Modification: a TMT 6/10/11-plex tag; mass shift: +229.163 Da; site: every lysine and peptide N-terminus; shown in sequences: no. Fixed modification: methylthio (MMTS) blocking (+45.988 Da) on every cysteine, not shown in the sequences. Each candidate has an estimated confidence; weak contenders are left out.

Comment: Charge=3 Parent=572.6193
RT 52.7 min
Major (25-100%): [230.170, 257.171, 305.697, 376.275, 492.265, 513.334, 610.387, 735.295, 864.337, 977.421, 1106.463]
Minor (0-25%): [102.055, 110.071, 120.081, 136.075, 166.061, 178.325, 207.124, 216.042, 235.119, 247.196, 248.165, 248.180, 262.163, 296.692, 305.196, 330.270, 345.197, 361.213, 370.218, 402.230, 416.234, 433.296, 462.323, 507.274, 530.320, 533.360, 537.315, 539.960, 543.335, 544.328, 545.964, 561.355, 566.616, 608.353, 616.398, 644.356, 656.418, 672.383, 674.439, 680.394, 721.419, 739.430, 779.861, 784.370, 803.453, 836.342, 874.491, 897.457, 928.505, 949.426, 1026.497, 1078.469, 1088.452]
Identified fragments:
376.275 y1 +K
513.334 y2 +H
257.171 y2++
610.387 y3 +P
305.697 y3++
739.430 y4 +E
370.218 y4++
345.197 b1 +D
492.265 b2 +F
735.295 b3 +Y(+79.97)
864.337 b4 +E
977.421 b5 +L
1106.463 b6 +E
721.419 y4-H2O
361.213 y4-H2O++
1088.452 b6-H2O
836.342 a4
949.426 a5
1078.469 a6
539.960 p-H3PO4+++
566.616 p-H2O+++
207.124 internal PH-CO
235.119 internal PH
102.055 imm(E)
110.071 imm(H)
120.081 imm(F)
136.075 imm(Y)
216.042 imm(Y(ph))
230.170 tag ion
Call: DFY(+79.97)ELEPHK (0.99)
PTMs: phosphorylation on Y3 | Chemical formula: C71[13C]8H117N14[15N]2O24P | Precursor mass error: -0.7 ppm | Share of listed intensity explained: 79% | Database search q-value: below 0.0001 | Order not fixed by the main ion series: none

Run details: Species: Mus musculus. Proteins were cut into peptides with trypsin. Run on Orbitrap Fusion Lumos.